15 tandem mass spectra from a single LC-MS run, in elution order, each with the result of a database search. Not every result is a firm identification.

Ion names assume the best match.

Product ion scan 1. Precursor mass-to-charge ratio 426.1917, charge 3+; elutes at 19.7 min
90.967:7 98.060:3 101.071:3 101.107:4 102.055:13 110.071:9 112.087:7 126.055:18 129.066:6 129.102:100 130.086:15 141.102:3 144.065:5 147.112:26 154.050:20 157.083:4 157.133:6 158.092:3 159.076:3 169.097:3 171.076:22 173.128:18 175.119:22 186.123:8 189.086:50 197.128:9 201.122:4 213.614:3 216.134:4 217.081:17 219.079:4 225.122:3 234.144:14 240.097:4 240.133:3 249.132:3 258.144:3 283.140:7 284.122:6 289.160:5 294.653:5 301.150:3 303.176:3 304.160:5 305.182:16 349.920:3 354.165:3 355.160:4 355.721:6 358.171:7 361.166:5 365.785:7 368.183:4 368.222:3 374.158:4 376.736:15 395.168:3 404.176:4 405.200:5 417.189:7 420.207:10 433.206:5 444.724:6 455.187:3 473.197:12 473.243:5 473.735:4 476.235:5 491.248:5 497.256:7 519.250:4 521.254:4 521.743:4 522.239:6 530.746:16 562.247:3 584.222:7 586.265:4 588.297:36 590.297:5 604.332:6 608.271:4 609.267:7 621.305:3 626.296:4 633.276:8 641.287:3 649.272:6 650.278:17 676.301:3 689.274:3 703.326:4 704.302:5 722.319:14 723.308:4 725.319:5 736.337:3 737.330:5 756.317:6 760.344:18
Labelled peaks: {"147.112": "y1", "234.144": "y2", "305.182": "y3", "420.207": "y4", "491.248": "y5", "588.297": "y6", "294.653": "y6(2+)", "703.326": "y7", "760.344": "y8", "444.724": "y9(2+)", "530.746": "y11(2+)", "354.165": "y11(3+)", "217.081": "b2", "689.274": "b7", "129.102": "y1-H2O", "130.086": "y1-NH3", "216.134": "y2-H2O", "521.743": "y11-H2O(2+)", "522.239": "y11-NH3(2+)", "586.265": "y12-H2O(2+)", "189.086": "a2", "284.122": "internal-DPA", "301.150": "internal-N[+0.9840]GK", "355.160": "internal-PADA", "358.171": "internal-N[+0.9840]GKG", "101.107": "K immonium", "102.055": "E immonium"}
Proposed peptide: SEN[+0.9840]GKGDPADASK (prob. 0.98)
Precursor mass error: -3.6 ppm

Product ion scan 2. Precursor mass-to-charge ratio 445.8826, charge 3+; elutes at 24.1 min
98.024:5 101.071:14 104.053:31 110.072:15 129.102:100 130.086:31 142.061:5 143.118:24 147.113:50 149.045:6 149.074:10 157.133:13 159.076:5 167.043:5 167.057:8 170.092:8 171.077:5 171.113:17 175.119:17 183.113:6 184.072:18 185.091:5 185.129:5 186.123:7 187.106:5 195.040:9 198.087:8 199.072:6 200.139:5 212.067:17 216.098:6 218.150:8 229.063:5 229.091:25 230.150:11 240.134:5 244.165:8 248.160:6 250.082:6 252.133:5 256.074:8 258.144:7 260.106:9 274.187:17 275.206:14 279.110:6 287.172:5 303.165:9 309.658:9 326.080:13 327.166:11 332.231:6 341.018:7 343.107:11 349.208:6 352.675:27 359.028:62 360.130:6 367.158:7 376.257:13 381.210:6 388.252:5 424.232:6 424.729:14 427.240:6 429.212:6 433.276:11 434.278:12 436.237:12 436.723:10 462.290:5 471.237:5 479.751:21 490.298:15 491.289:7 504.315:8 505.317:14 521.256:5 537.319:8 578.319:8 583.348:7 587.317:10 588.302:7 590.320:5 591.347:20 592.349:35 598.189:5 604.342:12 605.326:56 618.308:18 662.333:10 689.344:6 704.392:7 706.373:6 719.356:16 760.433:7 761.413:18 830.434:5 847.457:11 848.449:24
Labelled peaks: {"147.113": "y1", "275.206": "y2", "376.257": "y3", "490.298": "y4", "605.326": "y5", "303.165": "y5(2+)", "704.392": "y6", "761.413": "y7", "381.210": "y7(2+)", "848.449": "y8", "424.729": "y8(2+)", "229.091": "b2", "360.130": "b3", "129.102": "y1-H2O", "130.086": "y1-NH3", "587.317": "y5-H2O", "588.302": "y5-NH3", "830.434": "y8-H2O", "479.751": "y9-H2O(2+)", "212.067": "b2-NH3", "343.107": "b3-NH3", "101.071": "Q immonium", "104.053": "M immonium"}
Proposed peptide: NNMQSGVN[+0.9840]NTKK (prob. 0.80); or NNMQSGVNN[+0.9840]TKK (prob. 0.15)
The peaks do not settle the modification site.

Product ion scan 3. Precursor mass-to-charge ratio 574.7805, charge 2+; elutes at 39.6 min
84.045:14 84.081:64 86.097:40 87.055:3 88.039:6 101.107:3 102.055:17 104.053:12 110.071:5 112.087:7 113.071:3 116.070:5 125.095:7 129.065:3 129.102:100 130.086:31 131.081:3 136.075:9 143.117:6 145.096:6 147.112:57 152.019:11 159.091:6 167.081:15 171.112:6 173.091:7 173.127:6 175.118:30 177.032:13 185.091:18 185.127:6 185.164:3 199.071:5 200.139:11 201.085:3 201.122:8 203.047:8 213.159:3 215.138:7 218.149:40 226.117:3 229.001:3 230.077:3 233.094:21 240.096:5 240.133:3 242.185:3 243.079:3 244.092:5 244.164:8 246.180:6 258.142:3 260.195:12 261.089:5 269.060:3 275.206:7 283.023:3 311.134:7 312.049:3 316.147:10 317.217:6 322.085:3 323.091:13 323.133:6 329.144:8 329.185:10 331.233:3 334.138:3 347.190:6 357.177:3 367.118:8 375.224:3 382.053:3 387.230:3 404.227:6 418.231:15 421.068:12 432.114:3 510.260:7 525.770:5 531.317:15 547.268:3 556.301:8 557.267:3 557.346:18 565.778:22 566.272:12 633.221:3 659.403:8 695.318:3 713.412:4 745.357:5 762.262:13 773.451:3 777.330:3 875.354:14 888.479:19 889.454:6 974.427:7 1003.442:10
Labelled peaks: {"147.112": "y1", "218.149": "y2", "347.190": "y3", "418.231": "y4", "531.317": "y5", "659.403": "y6", "773.451": "y7", "387.230": "y7(2+)", "888.479": "y8", "510.260": "y9(2+)", "261.089": "b2", "129.102": "y1-H2O", "130.086": "y1-NH3", "200.139": "y2-H2O", "201.122": "y2-NH3", "329.185": "y3-H2O", "243.079": "b2-H2O", "102.055": "a1", "233.094": "a2", "565.778": "precursor-H2O(2+)", "566.272": "precursor-NH3(2+)", "84.045": "E-H2O immonium", "84.081": "K-NH3 immonium", "86.097": "L/I immonium", "87.055": "N immonium", "101.107": "K immonium", "104.053": "M immonium"}
Proposed peptide: EMN[+0.9840]NKLAEAK (prob. 0.98)
Precursor mass error: -6.9 ppm

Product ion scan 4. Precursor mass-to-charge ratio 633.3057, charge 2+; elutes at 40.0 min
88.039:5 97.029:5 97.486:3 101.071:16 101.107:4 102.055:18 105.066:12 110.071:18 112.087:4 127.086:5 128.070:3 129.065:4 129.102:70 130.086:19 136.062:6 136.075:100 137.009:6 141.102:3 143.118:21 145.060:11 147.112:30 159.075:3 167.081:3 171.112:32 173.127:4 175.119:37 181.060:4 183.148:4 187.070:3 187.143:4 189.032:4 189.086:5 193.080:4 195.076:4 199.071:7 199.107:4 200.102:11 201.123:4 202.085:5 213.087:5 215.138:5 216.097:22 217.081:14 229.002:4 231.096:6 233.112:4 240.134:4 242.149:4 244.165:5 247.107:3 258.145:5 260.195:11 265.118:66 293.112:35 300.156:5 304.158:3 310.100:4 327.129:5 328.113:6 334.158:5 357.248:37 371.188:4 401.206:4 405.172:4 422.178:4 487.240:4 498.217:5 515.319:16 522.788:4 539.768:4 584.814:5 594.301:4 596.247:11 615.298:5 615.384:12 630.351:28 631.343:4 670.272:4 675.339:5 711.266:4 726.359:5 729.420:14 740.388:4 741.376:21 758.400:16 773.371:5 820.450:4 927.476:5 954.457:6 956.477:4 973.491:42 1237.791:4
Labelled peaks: {"147.112": "y1", "260.195": "y2", "357.248": "y3", "515.319": "y5", "630.351": "y6", "758.400": "y7", "973.491": "y9", "293.112": "b2", "129.102": "y1-H2O", "130.086": "y1-NH3", "740.388": "y7-H2O", "741.376": "y7-NH3", "371.188": "y7-NH3(2+)", "956.477": "y9-NH3", "265.118": "a2", "159.075": "internal-GT", "171.112": "internal-TP-CO", "189.086": "internal-ES-CO", "199.071": "internal-ES-H2O", "199.107": "internal-TP", "216.097": "internal-SQ", "217.081": "internal-ES", "101.071": "Q immonium", "101.107": "K immonium", "102.055": "E immonium", "136.075": "Y immonium"}
Proposed peptide: YESQQN[+0.9840]GTPLK (prob. 0.99)
Precursor mass error: +2.6 ppm

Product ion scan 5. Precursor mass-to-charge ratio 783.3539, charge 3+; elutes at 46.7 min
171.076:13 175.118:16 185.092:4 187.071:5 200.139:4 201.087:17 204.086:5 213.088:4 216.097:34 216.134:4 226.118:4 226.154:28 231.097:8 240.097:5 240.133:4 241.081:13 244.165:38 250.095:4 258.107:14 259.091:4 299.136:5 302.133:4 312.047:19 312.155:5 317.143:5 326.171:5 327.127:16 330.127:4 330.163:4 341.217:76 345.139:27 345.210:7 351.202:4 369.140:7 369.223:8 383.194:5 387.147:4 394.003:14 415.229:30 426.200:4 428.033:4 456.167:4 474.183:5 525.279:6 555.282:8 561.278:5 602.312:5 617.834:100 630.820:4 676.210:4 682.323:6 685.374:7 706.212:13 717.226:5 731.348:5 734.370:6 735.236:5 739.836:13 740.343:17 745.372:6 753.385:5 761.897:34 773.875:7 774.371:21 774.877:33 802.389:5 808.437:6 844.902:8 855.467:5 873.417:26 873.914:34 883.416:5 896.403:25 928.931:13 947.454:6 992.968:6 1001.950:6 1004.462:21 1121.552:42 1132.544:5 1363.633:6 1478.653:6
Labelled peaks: {"244.165": "y2", "345.210": "y3", "602.312": "y5", "731.348": "y6", "802.389": "y7", "1004.462": "y9", "1132.544": "y10", "1363.633": "y13", "682.323": "y13(2+)", "1478.653": "y14", "739.836": "y14(2+)", "844.902": "y16(2+)", "873.417": "y17(2+)", "1001.950": "y19(2+)", "216.097": "b3", "345.139": "b4", "474.183": "b5", "226.154": "y2-H2O", "928.931": "y18-NH3(2+)", "992.968": "y19-H2O(2+)", "327.127": "b4-H2O", "456.167": "b5-H2O", "317.143": "a4", "240.097": "internal-GAE-H2O", "258.107": "internal-GAE", "326.171": "internal-PID", "330.127": "internal-AEE", "369.140": "internal-EEQ-H2O", "383.194": "internal-GPID", "387.147": "internal-EEQ", "740.343": "y14(2+) isotope", "873.914": "y17(2+) isotope"}
Proposed peptide: SGAEEQGPIDGSSKSDAEEQTPK isolated at M+1 (prob. 0.98)

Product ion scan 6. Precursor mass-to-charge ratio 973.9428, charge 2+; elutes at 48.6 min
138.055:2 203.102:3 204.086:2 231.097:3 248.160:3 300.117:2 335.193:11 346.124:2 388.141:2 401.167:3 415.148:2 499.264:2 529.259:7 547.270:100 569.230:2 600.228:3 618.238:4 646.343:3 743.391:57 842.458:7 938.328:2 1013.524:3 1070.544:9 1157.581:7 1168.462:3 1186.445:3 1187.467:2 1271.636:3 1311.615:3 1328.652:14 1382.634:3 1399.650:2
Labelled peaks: {"248.160": "y2", "335.193": "y3", "547.270": "y5", "646.343": "y6", "743.391": "y7", "842.458": "y8", "1013.524": "y10", "1070.544": "y11", "1157.581": "y12", "1271.636": "y13", "1328.652": "y14", "231.097": "b2", "346.124": "b3", "618.238": "b6", "529.259": "y5-H2O", "1311.615": "y14-NH3", "1382.634": "y15-NH3", "415.148": "b4-H2O", "600.228": "b6-H2O", "1186.445": "b13-NH3", "203.102": "a2", "300.117": "internal-PDS", "401.167": "internal-PDST"}
Proposed peptide: TEDSNAGNSGGNVPVPDSTK isolated at M+1 (prob. 0.99)

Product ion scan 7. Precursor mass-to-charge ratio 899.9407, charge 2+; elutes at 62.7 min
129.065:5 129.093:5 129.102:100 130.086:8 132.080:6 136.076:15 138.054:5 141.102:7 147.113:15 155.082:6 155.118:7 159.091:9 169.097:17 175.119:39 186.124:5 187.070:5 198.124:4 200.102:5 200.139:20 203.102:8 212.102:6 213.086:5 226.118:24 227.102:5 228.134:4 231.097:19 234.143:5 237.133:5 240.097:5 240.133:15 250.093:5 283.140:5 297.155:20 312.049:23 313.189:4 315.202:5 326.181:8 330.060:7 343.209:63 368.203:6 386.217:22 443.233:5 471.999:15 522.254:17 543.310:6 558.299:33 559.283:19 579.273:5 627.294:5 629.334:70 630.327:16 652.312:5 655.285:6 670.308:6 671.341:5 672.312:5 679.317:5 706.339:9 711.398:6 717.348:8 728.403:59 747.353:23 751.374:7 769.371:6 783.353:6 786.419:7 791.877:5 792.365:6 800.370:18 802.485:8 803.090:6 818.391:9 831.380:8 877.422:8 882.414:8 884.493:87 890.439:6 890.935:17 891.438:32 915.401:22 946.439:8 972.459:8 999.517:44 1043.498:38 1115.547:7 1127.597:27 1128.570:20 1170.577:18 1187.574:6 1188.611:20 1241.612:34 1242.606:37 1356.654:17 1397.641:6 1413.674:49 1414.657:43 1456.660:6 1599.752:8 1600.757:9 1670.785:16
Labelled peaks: {"175.119": "y1", "343.209": "y3", "558.299": "y5", "629.334": "y6", "728.403": "y7", "884.493": "y9", "999.517": "y10", "1127.597": "y11", "1242.606": "y12", "1356.654": "y13", "1413.674": "y14", "1599.752": "y15", "1670.785": "y16", "200.139": "b2", "386.217": "b3", "443.233": "b4", "672.312": "b6", "800.370": "b7", "915.401": "b8", "1456.660": "b14", "326.181": "y3-NH3", "670.308": "y13-NH3(2+)", "791.877": "y15-NH3(2+)", "368.203": "b3-H2O", "655.285": "b6-NH3", "783.353": "b7-NH3", "890.935": "precursor-H2O(2+)", "891.438": "precursor-NH3(2+)", "141.102": "internal-PA-CO", "169.097": "internal-PA", "198.124": "internal-QP-CO", "226.118": "internal-QP", "297.155": "internal-QPA", "159.091": "W immonium", "1600.757": "y15 isotope"}
Proposed peptide: KAWGNN[+0.9840]QDGVVASQPAR (prob. 0.55); or KAWGN[+0.9840]NQDGVVASQPAR (prob. 0.45)
The peaks do not settle the modification site.

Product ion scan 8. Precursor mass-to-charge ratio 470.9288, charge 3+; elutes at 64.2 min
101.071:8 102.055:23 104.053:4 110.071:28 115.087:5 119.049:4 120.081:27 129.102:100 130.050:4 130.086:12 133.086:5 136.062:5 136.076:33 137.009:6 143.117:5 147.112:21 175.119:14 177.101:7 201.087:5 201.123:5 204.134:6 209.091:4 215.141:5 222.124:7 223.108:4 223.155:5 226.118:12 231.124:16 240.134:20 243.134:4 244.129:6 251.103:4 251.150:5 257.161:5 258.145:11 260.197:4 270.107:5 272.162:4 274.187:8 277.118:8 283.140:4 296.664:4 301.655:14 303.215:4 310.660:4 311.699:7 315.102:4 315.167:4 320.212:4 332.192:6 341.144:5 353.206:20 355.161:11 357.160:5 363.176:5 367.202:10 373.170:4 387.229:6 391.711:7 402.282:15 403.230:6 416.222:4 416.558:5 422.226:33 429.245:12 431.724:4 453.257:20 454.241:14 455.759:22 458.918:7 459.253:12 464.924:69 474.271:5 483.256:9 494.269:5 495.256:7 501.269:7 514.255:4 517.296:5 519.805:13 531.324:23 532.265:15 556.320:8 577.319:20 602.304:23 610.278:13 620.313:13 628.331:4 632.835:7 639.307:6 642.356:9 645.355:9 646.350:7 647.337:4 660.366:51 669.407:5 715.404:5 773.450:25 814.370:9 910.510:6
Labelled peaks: -
Proposed peptide: unknown

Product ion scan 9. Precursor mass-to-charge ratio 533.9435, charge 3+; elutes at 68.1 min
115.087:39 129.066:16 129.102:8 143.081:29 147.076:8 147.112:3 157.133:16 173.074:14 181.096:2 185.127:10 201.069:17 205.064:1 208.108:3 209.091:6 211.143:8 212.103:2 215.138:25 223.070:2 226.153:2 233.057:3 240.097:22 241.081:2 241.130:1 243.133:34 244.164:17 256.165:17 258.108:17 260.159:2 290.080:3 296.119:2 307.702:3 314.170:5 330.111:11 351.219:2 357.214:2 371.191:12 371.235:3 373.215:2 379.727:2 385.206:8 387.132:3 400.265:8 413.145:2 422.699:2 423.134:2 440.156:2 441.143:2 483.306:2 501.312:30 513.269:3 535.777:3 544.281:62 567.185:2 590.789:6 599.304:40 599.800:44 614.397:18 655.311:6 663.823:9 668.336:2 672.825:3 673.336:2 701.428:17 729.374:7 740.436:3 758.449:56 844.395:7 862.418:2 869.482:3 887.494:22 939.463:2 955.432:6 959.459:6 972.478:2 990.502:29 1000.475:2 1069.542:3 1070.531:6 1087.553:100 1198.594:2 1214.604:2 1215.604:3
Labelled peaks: {"147.112": "y1", "244.164": "y2", "373.215": "y3", "1087.553": "y10", "544.281": "y10(2+)", "729.374": "y14(2+)", "143.081": "b2", "371.191": "b4", "513.269": "b6", "869.482": "b9", "129.102": "y1-H2O", "226.153": "y2-H2O", "1069.542": "y10-H2O", "1070.531": "y10-NH3", "535.777": "y10-NH3(2+)", "115.087": "a2", "357.214": "internal-EVK"}
Proposed peptide: AAVQ[+0.9840]AAEVKVDGSEPK (prob. 0.30); or something unlisted (prob. 0.70)

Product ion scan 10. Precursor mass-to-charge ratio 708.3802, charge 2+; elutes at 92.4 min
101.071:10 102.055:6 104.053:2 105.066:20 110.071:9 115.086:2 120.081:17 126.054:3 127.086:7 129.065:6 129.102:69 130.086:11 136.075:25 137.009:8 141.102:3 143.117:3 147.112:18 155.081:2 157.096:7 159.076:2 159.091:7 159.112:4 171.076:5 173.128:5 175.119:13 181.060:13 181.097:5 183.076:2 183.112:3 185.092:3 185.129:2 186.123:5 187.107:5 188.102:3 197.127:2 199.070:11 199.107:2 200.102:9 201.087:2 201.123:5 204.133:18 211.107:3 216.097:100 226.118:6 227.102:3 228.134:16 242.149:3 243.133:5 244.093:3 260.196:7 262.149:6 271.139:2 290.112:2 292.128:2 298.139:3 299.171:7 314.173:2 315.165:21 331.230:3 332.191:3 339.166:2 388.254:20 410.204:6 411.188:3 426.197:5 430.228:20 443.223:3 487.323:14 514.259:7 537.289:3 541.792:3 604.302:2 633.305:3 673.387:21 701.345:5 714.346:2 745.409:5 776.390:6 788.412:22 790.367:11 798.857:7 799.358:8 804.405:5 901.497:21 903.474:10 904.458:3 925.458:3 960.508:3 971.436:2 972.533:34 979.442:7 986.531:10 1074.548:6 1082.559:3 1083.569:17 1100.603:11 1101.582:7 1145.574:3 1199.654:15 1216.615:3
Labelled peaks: {"147.112": "y1", "260.196": "y2", "331.230": "y3", "388.254": "y4", "487.323": "y5", "673.387": "y7", "788.412": "y8", "901.497": "y9", "972.533": "y10", "1199.654": "y12", "216.097": "b2", "315.165": "b3", "443.223": "b4", "514.259": "b5", "129.102": "y1-H2O", "130.086": "y1-NH3", "1083.569": "y11-NH3", "541.792": "y11-H2O(2+)", "199.070": "b2-NH3", "298.139": "b3-NH3", "426.197": "b4-NH3", "188.102": "a2", "129.065": "internal-GA", "157.096": "internal-VG", "185.129": "internal-AL", "200.102": "internal-QA", "228.134": "internal-QV", "242.149": "internal-GAL", "299.171": "internal-VQA", "101.071": "Q immonium", "102.055": "E immonium"}
Proposed peptide: SQVQALDGEVGALK isolated at M+1 (prob. 0.99)

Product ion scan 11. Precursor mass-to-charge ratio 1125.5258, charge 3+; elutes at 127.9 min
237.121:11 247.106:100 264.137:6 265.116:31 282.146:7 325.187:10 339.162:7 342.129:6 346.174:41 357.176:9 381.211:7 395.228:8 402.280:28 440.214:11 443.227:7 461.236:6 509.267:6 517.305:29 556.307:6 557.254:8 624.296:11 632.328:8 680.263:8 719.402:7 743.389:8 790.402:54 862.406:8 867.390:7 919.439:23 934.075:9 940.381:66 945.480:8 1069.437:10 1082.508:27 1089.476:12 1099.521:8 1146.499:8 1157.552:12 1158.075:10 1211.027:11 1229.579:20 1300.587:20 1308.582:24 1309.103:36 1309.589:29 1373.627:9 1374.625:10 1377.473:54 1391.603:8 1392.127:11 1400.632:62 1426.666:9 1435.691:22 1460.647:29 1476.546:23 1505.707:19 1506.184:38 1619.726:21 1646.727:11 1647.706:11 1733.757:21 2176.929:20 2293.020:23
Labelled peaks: {"402.280": "y3", "517.305": "y4", "632.328": "y5", "790.402": "y7", "919.439": "y8", "1082.508": "y9", "1229.579": "y10", "1373.627": "y12", "1460.647": "y13", "1646.727": "y15", "1733.757": "y16", "867.390": "y16(2+)", "2176.929": "y20", "1146.499": "y21(2+)", "1308.582": "y24(2+)", "1400.632": "y26(2+)", "1505.707": "y28(2+)", "265.116": "b2", "461.236": "b4", "1391.603": "y26-H2O(2+)", "1392.127": "y26-NH3(2+)", "247.106": "b2-H2O", "346.174": "b3-H2O", "443.227": "b4-H2O", "556.307": "b5-H2O", "237.121": "a2", "325.187": "internal-PVQ", "339.162": "internal-ENL-H2O", "357.176": "internal-ENL", "381.211": "internal-PSPV", "395.228": "internal-PLPS", "440.214": "internal-PVQD", "509.267": "internal-PSPVQ", "624.296": "internal-PSPVQD", "1374.625": "y12 isotope"}
Proposed peptide: YTVPLPSPVQDSENLSGESGSFYEGTDDKVR isolated at M+1 (prob. 0.90)

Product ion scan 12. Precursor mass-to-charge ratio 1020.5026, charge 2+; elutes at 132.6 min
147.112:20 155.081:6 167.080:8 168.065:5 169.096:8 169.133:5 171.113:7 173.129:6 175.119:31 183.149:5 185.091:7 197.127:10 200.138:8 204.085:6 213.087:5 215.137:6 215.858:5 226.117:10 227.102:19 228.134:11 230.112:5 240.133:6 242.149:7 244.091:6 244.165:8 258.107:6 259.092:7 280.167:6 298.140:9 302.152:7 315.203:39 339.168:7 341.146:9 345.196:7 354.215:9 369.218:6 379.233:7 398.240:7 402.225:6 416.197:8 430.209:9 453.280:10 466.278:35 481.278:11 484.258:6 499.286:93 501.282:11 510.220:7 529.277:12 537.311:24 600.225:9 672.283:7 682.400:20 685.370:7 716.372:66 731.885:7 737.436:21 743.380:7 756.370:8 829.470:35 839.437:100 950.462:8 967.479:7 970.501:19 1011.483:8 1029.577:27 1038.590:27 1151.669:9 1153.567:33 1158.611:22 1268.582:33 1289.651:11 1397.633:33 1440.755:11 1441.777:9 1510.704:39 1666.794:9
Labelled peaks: {"147.112": "y1", "315.203": "y3", "499.286": "y5", "685.370": "y6", "839.437": "y8", "1153.567": "y11", "1268.582": "y12", "1397.633": "y13", "1510.704": "y14", "1666.794": "y16", "171.113": "b2", "302.152": "b3", "430.209": "b5", "529.277": "b6", "200.138": "y2-H2O", "481.278": "y5-H2O", "950.462": "y9-NH3", "501.282": "a6", "1011.483": "precursor-NH3(2+)", "228.134": "internal-AGV"}
Proposed peptide: LGMAGVLEDGEQPGWPSPAK isolated at M+1 (prob. 0.99)

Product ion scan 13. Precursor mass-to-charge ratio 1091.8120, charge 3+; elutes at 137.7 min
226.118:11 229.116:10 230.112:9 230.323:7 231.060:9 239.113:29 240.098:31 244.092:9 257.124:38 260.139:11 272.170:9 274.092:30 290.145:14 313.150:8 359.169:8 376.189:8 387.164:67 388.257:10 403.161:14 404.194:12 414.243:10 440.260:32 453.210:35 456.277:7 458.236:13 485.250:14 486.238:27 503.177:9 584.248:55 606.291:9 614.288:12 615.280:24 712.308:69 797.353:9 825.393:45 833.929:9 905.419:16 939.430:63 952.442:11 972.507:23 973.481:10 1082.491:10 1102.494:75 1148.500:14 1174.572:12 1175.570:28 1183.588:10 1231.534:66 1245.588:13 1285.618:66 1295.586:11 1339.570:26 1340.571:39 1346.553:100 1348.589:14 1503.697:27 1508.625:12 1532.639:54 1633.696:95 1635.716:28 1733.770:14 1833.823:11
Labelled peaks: {"290.145": "y2", "453.210": "y3", "584.248": "y4", "712.308": "y5", "825.393": "y6", "939.430": "y7", "1102.494": "y8", "1231.534": "y9", "1346.553": "y10", "1532.639": "y11", "1633.696": "y12", "1833.823": "y14", "1508.625": "y24(2+)", "257.124": "b2", "404.194": "b3", "239.113": "b2-H2O", "240.098": "b2-NH3", "387.164": "b3-NH3", "485.250": "b4-H2O", "486.238": "b4-NH3", "614.288": "b5-H2O", "615.280": "b5-NH3", "229.116": "internal-VE", "231.060": "internal-DD", "403.161": "internal-TWD"}
Proposed peptide: QQFVEYDKNGDDTVTWDEYNIQMYDR isolated at M+1 (prob. 0.85); or QQFVEYDKN[+0.9840]GDDTVTWDEYNIQMYDR (prob. 0.15)
The 1 Da shift has two readings: isotope or deamidation.

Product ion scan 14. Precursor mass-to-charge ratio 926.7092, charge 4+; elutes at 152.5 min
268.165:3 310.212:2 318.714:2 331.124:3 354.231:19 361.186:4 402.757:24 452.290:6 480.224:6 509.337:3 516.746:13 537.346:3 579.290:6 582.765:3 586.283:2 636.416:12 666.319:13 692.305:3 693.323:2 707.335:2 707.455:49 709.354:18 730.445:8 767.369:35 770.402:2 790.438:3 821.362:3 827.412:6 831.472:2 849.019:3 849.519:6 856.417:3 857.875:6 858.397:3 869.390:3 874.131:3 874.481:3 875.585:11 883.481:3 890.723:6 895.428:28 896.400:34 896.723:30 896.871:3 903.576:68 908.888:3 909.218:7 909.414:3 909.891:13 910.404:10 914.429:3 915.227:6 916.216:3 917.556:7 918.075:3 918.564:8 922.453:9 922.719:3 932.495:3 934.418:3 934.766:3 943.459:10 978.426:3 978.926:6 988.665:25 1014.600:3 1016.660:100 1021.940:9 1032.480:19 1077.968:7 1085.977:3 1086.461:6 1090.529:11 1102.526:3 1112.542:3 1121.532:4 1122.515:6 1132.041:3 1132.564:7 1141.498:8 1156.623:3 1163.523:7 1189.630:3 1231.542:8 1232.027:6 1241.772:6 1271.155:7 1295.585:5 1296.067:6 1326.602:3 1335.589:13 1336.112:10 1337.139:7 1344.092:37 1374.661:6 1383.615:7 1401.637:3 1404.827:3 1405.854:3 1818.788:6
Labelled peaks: {"480.224": "y4", "579.290": "y5", "666.319": "y6", "767.369": "y7", "895.428": "y8", "1032.480": "y9", "516.746": "y9(2+)", "1163.523": "y10", "1326.602": "y11", "1383.615": "y12", "692.305": "y12(2+)", "1818.788": "y16", "909.891": "y16(2+)", "978.426": "y17(2+)", "1021.940": "y18(2+)", "1086.461": "y19(2+)", "1232.027": "y21(2+)", "1296.067": "y23(2+)", "896.723": "y24(3+)", "934.418": "y25(3+)", "537.346": "b5", "636.416": "b6", "318.714": "b6(2+)", "707.455": "b7", "354.231": "b7(2+)", "402.757": "b8(2+)", "903.576": "b9", "452.290": "b9(2+)", "1016.660": "b10", "1241.772": "b13", "1404.827": "b14", "831.472": "b16(2+)", "1189.630": "b23(2+)", "1271.155": "b24(2+)", "857.875": "y15-NH3(2+)", "1141.498": "y20-H2O(2+)", "1335.589": "y24-H2O(2+)", "875.585": "a9", "988.665": "a10", "922.453": "precursor-NH3(4+)", "268.165": "internal-PGI", "310.212": "internal-PVL", "978.926": "y17(2+) isotope"}
Proposed peptide: RPGIIVAPVLPGAYQQ[+0.9840]SHSQGYGYMHQTSVSSMR (prob. 0.60); or RPGIIVAPVLPGAYQ[+0.9840]QSHSQGYGYMHQTSVSSMR (prob. 0.20); or RPGIIVAPVLPGAYQQSHSQGYGYMHQTSVSSMR isolated at M+1 (prob. 0.20)

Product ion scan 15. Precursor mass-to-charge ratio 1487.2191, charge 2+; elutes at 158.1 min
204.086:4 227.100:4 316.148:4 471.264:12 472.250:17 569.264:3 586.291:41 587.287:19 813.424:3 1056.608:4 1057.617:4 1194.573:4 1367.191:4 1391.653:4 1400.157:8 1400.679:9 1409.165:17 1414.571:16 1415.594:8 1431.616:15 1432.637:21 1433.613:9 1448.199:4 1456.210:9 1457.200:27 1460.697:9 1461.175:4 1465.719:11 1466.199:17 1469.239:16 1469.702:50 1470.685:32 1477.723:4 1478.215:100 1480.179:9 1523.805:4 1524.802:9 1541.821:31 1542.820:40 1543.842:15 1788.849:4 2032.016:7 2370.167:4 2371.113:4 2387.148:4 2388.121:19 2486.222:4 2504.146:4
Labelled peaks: {"1056.608": "y10", "1542.820": "y14", "1788.849": "y16", "2388.121": "y21", "1194.573": "y21(2+)", "1409.165": "y25(2+)", "471.264": "b4", "586.291": "b5", "813.424": "b7", "1431.616": "b12", "1400.157": "b25(2+)", "1524.802": "y14-H2O", "2371.113": "y21-NH3", "569.264": "b5-NH3", "1414.571": "b12-NH3", "1391.653": "b25-NH3(2+)", "1478.215": "precursor-H2O(2+)", "1057.617": "y10 isotope"}
Proposed peptide: RVTNDARENEMDEN[+0.9840]LEQVSGIIGNLR (prob. 0.45); or RVTNDAREN[+0.9840]EMDENLEQVSGIIGNLR (prob. 0.30); or something unlisted (prob. 0.25)
The peaks do not settle the modification site.

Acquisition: The study's record names Macaca mulatta and Rattus norvegicus. Digestion: trypsin. Data were collected on Q Exactive.